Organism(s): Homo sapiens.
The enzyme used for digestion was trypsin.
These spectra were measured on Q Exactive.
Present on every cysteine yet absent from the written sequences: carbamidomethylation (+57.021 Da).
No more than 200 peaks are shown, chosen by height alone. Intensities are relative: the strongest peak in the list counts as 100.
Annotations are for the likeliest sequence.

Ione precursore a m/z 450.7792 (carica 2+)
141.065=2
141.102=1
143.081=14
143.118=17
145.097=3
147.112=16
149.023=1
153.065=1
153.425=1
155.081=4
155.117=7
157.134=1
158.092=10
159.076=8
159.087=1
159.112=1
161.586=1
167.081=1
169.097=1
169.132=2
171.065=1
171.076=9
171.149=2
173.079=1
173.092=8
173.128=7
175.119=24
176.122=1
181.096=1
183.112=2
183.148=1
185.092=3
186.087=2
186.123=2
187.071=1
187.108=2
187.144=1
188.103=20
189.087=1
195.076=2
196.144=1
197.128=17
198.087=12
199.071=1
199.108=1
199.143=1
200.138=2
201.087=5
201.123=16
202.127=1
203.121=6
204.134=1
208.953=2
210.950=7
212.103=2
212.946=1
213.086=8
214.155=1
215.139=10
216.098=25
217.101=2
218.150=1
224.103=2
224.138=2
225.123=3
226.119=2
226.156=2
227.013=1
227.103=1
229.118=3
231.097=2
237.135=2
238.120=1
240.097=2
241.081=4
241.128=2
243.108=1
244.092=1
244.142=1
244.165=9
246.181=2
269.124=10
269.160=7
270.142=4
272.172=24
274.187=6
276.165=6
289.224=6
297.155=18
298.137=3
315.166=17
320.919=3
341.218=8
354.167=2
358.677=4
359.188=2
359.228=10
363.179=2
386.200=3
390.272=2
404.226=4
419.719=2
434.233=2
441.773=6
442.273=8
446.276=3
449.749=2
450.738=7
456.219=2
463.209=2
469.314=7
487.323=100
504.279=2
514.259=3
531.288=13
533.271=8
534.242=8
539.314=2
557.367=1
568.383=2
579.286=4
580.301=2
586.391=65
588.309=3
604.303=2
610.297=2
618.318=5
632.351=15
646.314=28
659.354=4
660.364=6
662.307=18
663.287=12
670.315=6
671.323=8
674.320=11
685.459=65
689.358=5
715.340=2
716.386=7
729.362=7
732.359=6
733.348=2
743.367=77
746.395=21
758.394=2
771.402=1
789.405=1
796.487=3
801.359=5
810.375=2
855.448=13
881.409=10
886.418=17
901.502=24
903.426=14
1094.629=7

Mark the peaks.
147.11 (y1+ +K) | 289.22 (y2+ +K(+14.02)) | 390.27 (y3+ +T) | 487.32 (y4+ +P) | 244.17 (y4++) | 586.39 (y5+ +V) | 685.46 (y6+ +V) | 216.10 (b2+ +NT) | 315.17 (b3+ +V) | 469.31 (y4-H2O+) | 568.38 (y5-H2O+) | 198.09 (b2-H2O+) | 199.07 (b2-NH3+) | 297.16 (b3-H2O+) | 298.14 (b3-NH3+) | 188.10 (a2+) | 441.77 (p-H2O++) | 341.22 (PTK(+14.02) internal) | 217.10 (b2+ iso1)

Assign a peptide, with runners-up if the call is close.
NTVVPTK(+14.02)K (very likely)